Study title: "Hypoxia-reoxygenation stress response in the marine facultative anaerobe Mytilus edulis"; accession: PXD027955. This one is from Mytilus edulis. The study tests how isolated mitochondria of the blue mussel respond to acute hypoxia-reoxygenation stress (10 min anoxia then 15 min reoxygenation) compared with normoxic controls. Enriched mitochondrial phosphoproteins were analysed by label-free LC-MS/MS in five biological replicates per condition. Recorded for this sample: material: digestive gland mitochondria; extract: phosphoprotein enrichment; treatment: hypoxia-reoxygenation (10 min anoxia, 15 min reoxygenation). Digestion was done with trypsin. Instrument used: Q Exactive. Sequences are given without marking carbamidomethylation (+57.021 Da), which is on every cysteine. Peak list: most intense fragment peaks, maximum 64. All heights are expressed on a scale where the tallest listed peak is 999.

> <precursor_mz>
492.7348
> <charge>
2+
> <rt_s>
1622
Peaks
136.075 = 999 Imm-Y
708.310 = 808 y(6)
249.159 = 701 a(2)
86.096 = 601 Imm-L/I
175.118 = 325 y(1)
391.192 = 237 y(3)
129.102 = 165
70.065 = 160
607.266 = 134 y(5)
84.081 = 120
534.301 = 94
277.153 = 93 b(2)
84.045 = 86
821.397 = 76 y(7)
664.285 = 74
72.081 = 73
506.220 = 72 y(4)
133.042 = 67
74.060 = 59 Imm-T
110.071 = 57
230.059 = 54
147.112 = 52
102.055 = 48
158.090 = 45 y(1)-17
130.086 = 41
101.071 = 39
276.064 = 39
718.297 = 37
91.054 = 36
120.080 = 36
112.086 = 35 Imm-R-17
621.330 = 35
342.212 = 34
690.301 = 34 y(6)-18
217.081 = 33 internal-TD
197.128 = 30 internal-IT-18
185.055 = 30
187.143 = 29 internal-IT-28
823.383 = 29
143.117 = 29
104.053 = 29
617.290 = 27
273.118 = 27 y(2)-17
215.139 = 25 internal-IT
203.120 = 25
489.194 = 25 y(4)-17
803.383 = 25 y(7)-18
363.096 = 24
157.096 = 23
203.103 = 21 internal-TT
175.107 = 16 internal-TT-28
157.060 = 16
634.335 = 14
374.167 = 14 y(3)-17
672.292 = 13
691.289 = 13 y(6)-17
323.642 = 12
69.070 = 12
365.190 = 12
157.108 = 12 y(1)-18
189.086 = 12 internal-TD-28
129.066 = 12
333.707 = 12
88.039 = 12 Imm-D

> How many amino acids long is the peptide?
A total of 8 residues.

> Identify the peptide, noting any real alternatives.
YITTDTDR
Reliability: very high